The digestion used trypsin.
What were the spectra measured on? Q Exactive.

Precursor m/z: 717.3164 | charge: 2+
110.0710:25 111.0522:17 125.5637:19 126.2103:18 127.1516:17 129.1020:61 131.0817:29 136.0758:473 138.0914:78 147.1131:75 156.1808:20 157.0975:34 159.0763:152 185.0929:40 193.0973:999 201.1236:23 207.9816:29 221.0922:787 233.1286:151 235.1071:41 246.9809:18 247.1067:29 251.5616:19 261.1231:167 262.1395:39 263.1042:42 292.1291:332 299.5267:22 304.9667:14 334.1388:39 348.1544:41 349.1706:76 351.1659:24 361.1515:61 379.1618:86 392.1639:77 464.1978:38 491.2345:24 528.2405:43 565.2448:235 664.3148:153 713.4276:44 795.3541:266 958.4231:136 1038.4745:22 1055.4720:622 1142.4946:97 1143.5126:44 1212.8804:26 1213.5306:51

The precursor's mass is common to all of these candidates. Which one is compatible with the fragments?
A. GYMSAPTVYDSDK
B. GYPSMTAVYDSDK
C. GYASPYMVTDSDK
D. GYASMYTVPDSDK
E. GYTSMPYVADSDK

Option C.

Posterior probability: 99%
Matched peaks:
- y1 +K, 147.1131
- y2 +D, 262.1395
- y3 +S, 349.1706
- y4 +D, 464.1978
- y5 +T, 565.2448
- y6 +V, 664.3148
- y7 +M, 795.3541
- y8 +Y, 958.4231
- y9 +P, 1055.4720
- y9++, 528.2405
- y10 +S, 1142.4946
- y11 +A, 1213.5306
- b2 +GY, 221.0922
- b3 +A, 292.1291
- b4 +S, 379.1618
- y1-H2O, 129.1020
- b4-H2O, 361.1515
- a2, 193.0973
- a4, 351.1659
- internal-AS-CO, 131.0817
- internal-SP-CO, 157.0975
- internal-AS, 159.0763
- internal-SP, 185.0929
- internal-VT, 201.1236
- internal-PY-CO, 233.1286
- internal-YA, 235.1071
- internal-PY, 261.1231
- internal-SPY, 348.1544
- internal-PYM, 392.1639
- internal-PYMV, 491.2345
- imm. Y, 136.0758